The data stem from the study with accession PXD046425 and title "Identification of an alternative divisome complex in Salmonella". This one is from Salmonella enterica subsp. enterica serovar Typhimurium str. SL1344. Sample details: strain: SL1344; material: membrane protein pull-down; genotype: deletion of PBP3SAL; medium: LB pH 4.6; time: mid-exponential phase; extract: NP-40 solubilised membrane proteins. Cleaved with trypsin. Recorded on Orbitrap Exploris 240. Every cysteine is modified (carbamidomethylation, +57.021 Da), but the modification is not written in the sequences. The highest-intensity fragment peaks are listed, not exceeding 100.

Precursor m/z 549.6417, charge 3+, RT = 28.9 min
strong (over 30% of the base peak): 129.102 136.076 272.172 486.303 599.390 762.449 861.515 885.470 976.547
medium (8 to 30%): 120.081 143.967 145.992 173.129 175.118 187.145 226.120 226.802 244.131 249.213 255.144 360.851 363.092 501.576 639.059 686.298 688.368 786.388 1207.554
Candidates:
1) ASLGVDKDVYLTIPR: very strong, 99%
Modifications: none
Precursor error: -0.4 ppm
Cleavages seen: 7 of 14
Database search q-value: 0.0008
Residues whose order the peaks leave open: A1-K7, T12-I13
Marked peaks: 175.118 is y(1), 272.172 is y(2), 486.303 is y(4), 599.390 is y(5), 762.449 is y(6), 861.515 is y(7), 976.547 is y(8), 786.388 is b(8), 885.470 is b(9), 688.368 is b(13)²⁺, 255.144 is y(2)-NH3, 136.076 is Imm-Y